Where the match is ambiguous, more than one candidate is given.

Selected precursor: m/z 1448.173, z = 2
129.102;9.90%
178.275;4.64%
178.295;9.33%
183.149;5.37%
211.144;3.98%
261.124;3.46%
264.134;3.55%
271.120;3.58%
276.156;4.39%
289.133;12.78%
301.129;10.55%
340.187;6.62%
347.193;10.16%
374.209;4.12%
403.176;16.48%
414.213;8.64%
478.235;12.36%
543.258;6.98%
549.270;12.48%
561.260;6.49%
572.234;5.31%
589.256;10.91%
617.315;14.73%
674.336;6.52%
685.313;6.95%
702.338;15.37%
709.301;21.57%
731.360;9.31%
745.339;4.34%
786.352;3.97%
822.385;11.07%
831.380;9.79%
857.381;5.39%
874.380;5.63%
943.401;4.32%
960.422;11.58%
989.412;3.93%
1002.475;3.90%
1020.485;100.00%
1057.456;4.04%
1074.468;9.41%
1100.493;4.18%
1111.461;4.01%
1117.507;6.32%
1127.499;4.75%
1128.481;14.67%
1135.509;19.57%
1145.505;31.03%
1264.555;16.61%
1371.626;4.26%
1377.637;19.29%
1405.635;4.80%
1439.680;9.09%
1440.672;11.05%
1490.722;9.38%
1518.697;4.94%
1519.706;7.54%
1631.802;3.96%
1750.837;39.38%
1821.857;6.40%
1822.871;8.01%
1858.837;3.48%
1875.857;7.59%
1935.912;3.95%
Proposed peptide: C[Carbamidomethyl]KNWIEENAPYLLEDPTLC[Carbamidomethyl]AMAEK
Confidence: secure, 99%
Other contenders: n/a
Calculated monoisotopic mass: 2894.3289 Da
Bond coverage: 19 of 23
Precursor neutral mass: 2894.331 Da
Order not shown by the fragments: C1-K2, P10-Y11, P16-T17, E23-K24
Fragment assignments: y1-H2O = 129.102; int PY = 261.124; b2-H2O = 271.120; y2 = 276.156; b2 = 289.133; int NW = 301.129; y3 = 347.193; int PYL = 374.209; b3 = 403.176; int NWI = 414.213; y4 = 478.235; int NWIE = 543.258; y5 = 549.270; a4 = 561.260; b4-NH3 = 572.234; b4 = 589.256; b5-NH3 = 685.313; b5 = 702.338; y6 = 709.301; int PYLLED = 731.360; y7 = 822.385; b6 = 831.380; b7-NH3 = 943.401; b7 = 960.422; y9-H2O = 1002.475; y9 = 1020.485; b8 = 1074.468; y10-H2O = 1117.507; b9-H2O = 1127.499; b9-NH3 = 1128.481; y10 = 1135.509; b9 = 1145.505; y11 = 1264.555; y12 = 1377.637; y13 = 1490.722; b12 = 1518.697; b12 M+1 = 1519.706; b13 = 1631.802; y15 = 1750.837; b15-NH3 = 1858.837; b15 = 1875.857; y17 = 1935.912

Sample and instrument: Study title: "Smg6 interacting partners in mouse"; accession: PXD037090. The origin of the sample is Mus musculus. Sample details: material: chromatoid body from testis; genotype: Smg6 germ-cell conditional knockout (Ngn3-Cre); extract: DDX4 immunoprecipitation (chromatoid body isolation). enzyme=trypsin. Which instrument and fragmentation? LTQ Orbitrap Elite and HCD.